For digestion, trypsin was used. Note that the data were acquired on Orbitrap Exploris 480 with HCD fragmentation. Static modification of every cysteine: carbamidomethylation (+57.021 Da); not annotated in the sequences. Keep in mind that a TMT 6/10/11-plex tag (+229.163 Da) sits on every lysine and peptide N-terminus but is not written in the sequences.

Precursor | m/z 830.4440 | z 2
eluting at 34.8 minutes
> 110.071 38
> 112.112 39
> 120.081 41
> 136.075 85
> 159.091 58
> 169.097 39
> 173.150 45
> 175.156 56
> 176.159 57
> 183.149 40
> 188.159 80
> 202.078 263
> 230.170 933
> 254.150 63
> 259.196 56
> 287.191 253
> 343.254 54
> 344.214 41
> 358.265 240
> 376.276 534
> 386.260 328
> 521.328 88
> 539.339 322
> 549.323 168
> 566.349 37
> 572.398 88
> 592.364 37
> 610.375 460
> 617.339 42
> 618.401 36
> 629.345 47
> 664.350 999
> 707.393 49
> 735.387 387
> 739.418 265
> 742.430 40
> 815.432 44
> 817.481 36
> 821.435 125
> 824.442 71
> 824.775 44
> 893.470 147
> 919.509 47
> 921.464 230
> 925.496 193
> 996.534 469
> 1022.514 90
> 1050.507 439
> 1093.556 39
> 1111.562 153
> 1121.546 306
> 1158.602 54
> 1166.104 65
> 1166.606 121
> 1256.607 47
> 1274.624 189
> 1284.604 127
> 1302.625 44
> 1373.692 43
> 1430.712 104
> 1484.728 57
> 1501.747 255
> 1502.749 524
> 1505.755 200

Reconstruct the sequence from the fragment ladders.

Charge 2+ and m/z 830.4440 put the neutral mass of the precursor at 1658.873 Da.

For the y series, read from the C-terminus and start from water plus a proton (19.018):
y1 376.276: +357.258 = K(+229.16)
y2 539.339: +163.063 = Y
y3 610.375: +71.036 = A
y4 739.418: +129.043 = E
y5 925.496: +186.078 = W
y6 996.534: +71.038 = A
y7 1111.562: +115.028 = D
y8 1274.624: +163.062 = Y
y9 1373.692: +99.068 = V
Whole peptide (MH+) minus the last y ion: 286.19 = G with the terminal +229.16

b ladder from the N-terminus, baseline proton = 1.007:
b1 287.191: +286.184 = G with the terminal +229.16
b2 386.260: +99.069 = V
b3 549.323: +163.063 = Y
b4 664.350: +115.027 = D
b5 735.387: +71.037 = A
b6 921.464: +186.077 = W
b7 1050.507: +129.043 = E
b8 1121.546: +71.039 = A
b9 1284.604: +163.058 = Y
From the last b ion to the whole peptide (MH+ - H2O): 357.27 = K(+229.16)

Peptide matched to the spectrum: GVYDAWEAYK, computed mass 1658.871 Da.

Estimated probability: 0.99
Interpreted peaks:
| m/z | ion |
|---|---|
| 136.075 | imm(Y) |
| 159.091 | imm(W) |
| 230.170 | intact tag |
| 259.196 | a1 |
| 287.191 | b1 |
| 358.265 | a2 |
| 376.276 | y1 |
| 386.260 | b2 |
| 521.328 | a3 |
| 539.339 | y2 |
| 549.323 | b3 |
| 592.364 | y3-H2O |
| 610.375 | y3 |
| 664.350 | b4 |
| 707.393 | a5 |
| 735.387 | b5 |
| 739.418 | y4 |
| 821.435 | prec-H2O++ |
| 893.470 | a6 |
| 921.464 | b6 |
| 925.496 | y5 |
| 996.534 | y6 |
| 1022.514 | a7 |
| 1050.507 | b7 |
| 1093.556 | y7-H2O |
| 1111.562 | y7 |
| 1121.546 | b8 |
| 1256.607 | y8-H2O |
| 1274.624 | y8 |
| 1284.604 | b9 |
| 1373.692 | y9 |